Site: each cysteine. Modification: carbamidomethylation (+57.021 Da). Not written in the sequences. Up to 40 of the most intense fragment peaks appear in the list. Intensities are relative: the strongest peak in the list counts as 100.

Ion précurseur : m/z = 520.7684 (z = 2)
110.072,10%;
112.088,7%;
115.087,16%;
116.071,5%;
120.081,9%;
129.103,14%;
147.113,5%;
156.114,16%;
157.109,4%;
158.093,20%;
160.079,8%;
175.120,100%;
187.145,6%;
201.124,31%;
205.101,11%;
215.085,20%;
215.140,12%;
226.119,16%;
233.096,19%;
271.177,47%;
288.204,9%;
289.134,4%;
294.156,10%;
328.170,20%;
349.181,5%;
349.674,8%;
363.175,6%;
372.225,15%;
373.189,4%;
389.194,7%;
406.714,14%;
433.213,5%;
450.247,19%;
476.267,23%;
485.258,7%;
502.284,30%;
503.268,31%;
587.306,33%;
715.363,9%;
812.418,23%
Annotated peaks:
- y1 +R, 175.120
- y4 +GFA, 450.247
- y5 +H, 587.306
- y5++, 294.156
- y6 +Q, 715.363
- y7 +P, 812.418
- y7++, 406.714
- y1-H2O, 157.109
- y1-NH3, 158.093
- y4-NH3, 433.213
- y6-NH3++, 349.674
- b7-H2O++, 389.194
- a2, 201.124
- internal PQ, 226.119
- imm H, 110.072
- imm R-NH3, 112.088
- imm F, 120.081
Shortlist:
1. DLPQHGFAR	0.99
Modifications: none; Explained intensity: 49%; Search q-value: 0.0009; Taxon: Neurospora crassa; Order not fixed by the main ion series: D1-L2, G6-A8

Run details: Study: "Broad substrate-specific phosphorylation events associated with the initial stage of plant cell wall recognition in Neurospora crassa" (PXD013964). The sample derives from Neurospora crassa. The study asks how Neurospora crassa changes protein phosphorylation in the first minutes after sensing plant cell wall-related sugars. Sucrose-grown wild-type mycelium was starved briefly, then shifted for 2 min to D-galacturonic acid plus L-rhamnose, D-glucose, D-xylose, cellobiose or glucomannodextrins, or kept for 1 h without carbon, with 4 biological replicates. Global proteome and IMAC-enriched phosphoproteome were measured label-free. Digestion protease: trypsin. Note that the instrument was Q Exactive.